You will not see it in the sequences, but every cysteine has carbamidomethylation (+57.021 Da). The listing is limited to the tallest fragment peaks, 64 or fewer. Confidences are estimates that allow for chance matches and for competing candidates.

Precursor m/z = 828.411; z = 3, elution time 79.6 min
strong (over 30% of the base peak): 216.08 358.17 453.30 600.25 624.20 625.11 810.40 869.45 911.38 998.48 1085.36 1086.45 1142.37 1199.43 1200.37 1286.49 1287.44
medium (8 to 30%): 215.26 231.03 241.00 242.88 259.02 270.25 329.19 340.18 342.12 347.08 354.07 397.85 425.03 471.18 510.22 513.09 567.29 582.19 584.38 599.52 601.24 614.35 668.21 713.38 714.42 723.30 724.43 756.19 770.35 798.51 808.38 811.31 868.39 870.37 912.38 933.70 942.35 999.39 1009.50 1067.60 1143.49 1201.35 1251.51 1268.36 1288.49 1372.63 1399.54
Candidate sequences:
- EEVLEIGVSQISGGSSTSVGGYAEK, secure
PTMs: none | Formula: C105H171N27O42 | Monoisotopic mass: 2482.2075 Da | Matched intensity: 73% | Bonds covered: 20 of 24 | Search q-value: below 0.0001 | From protein: Iron-only hydrogenase maturation rSAM protein HydG (hydG, D6GSQ0) | Protein positions: 329-353 | Order not shown by the fragments: S9-Q10, A23-K25
Assignments:
231.03	a2
241.00	b2-H2O
259.02	b2
329.19	y3-H2O
340.18	b3-H2O
347.08	y3
358.17	b3
471.18	b4
510.22	y4
567.29	y5
582.19	b5-H2O
600.25	b5 or y13^2
624.20	y6
625.11	y6 13C
713.38	b6
714.42	b6 13C
723.30	y7
724.43	y7 13C
770.35	b7
808.38	y17^2
810.40	y8
811.31	y8 13C
869.45	b8
870.37	b8 13C
911.38	y9
912.38	y9 13C
942.35	y20^2
998.48	y10
999.39	y10 13C
1085.36	y11
1086.45	y11 13C
1142.37	y12
1143.49	y12 13C
1199.43	y13
1200.37	y13 13C
1286.49	y14
1287.44	y14 13C
1399.54	y15

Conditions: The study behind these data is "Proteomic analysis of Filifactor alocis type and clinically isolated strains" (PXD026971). Species: Filifactor alocis. The protease here was trypsin. Spectra were recorded on Orbitrap Fusion using HCD fragmentation. Expect fragment mass errors of up to 0.5 m/z.